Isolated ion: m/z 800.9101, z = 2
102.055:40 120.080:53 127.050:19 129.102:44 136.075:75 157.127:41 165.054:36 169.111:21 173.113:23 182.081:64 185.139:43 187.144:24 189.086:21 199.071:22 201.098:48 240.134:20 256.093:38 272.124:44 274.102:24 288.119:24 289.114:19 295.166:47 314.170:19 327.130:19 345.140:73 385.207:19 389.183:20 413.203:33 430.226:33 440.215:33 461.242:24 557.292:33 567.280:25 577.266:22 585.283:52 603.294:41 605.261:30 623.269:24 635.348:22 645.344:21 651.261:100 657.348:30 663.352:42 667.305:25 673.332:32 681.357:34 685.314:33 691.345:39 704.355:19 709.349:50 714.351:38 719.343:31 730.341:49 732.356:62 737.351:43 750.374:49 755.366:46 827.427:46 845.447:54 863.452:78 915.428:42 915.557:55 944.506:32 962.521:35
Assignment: TSTIEAFLVGSEALY (prob. 0.99)
Modifications: none | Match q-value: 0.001
What each peak is:
immonium E: 102.055
immonium F: 120.080
immonium Y: 136.075
y1: 182.081
b2: 189.086
int. GSE-H2O: 256.093
b3-H2O: 272.124
int. GSE: 274.102
int. SEA: 288.119
y2: 295.166
int. IEA: 314.170
int. GSEA: 345.140
b4-H2O: 385.207
int. IEAF: 461.242
b6-H2O: 585.283
b6: 603.294
b7-H2O: 732.356
b7: 750.374
b8-H2O: 845.447
b8: 863.452
b9-H2O: 944.506
b9: 962.521

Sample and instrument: Protein cleavage by trypsin.